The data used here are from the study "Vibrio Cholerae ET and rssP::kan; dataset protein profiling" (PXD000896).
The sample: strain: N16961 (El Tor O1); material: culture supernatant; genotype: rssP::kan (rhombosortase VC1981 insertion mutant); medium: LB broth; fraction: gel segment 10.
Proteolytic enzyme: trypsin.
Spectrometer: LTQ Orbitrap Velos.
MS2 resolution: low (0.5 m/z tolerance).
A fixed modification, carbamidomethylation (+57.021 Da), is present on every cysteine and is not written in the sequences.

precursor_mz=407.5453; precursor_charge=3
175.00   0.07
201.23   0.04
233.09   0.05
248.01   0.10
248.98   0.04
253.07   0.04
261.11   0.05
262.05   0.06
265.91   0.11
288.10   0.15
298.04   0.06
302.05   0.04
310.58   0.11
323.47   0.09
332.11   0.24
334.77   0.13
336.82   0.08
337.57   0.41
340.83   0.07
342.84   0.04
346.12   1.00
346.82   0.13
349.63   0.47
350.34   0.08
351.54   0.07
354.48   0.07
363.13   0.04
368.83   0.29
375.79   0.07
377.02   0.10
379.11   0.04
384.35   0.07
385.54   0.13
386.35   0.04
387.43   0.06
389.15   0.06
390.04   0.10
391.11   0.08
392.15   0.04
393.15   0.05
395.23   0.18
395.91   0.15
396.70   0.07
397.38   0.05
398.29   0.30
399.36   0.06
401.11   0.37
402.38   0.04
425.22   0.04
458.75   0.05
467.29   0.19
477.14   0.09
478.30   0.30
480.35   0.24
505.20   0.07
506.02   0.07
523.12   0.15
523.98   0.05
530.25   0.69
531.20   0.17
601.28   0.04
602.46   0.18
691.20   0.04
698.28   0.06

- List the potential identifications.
  - QHPCPAELLR: 0.99

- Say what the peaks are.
  y1 at 175.00 | b2-H2O at 248.01 | b2 or y4(2+) at 265.91 | y2 at 288.10 | b5(2+) at 310.58 | b6-H2O(2+) or b6-NH3(2+) at 337.57 | b6(2+) at 346.12 | y6(2+) at 349.63 | b3 at 363.13 | y3 at 401.11 | b8(2+) at 467.29 | y8(2+) at 478.30 | b4 at 523.12 | b4 M+1 at 523.98 | y4 at 530.25 | y4 M+1 at 531.20 | y5 at 601.28 | b6 at 691.20 | y6 at 698.28

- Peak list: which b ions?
  b3, b4, b5, b6 and b8.